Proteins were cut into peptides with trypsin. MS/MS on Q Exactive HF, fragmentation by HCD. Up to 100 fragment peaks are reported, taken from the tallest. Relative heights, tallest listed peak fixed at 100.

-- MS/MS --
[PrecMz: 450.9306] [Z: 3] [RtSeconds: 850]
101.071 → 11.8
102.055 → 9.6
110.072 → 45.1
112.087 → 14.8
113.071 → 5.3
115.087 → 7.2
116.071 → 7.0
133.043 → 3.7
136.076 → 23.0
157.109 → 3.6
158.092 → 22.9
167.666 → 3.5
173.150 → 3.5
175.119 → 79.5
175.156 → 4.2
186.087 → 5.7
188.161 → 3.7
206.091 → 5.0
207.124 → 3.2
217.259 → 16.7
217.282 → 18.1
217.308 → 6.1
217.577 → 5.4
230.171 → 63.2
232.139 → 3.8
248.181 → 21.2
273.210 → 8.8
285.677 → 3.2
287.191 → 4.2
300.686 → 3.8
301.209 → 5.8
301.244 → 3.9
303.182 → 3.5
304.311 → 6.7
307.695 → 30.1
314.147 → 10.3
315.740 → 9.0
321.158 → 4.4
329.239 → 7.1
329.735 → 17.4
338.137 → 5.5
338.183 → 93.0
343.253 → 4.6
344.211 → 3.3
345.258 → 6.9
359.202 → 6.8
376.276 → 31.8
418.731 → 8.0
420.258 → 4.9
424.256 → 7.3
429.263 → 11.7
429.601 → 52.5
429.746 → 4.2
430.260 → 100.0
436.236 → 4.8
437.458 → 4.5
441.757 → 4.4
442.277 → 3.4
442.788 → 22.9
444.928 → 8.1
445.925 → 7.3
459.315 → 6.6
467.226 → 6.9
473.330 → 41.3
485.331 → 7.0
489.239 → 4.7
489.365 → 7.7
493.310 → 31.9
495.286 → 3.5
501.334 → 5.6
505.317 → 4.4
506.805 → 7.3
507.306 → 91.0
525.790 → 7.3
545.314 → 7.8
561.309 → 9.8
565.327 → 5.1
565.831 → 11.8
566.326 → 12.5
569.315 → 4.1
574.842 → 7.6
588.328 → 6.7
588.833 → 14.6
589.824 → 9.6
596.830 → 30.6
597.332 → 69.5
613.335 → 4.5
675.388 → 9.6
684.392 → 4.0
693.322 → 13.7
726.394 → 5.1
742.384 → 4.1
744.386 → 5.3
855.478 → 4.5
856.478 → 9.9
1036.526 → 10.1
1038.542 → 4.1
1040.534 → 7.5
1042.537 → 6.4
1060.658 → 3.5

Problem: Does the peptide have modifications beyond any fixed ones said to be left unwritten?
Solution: Yes: a TMT 6/10/11-plex tag on the N-terminus and a TMT 6/10/11-plex tag on K2.

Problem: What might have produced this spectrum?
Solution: [+229.1629]-AK[+229.1629]PEEYR
How sure: strong
Not ruled out: n/a

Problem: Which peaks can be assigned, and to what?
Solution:
ion	m/z
Imm-E	102.055
Imm-R-NH3	112.087
Imm-Y	136.076
y1-H2O	157.109
y1-NH3	158.092
y1	175.119
cleaved tag	230.171
a1	273.210
b1	301.209
y2-NH3	321.158
b2++	329.735
y2	338.183
b4++	442.788
precursor-H2O+++	444.928
y3	467.226
b5++	507.306
y6++	525.790
b6++	588.833
y5	693.322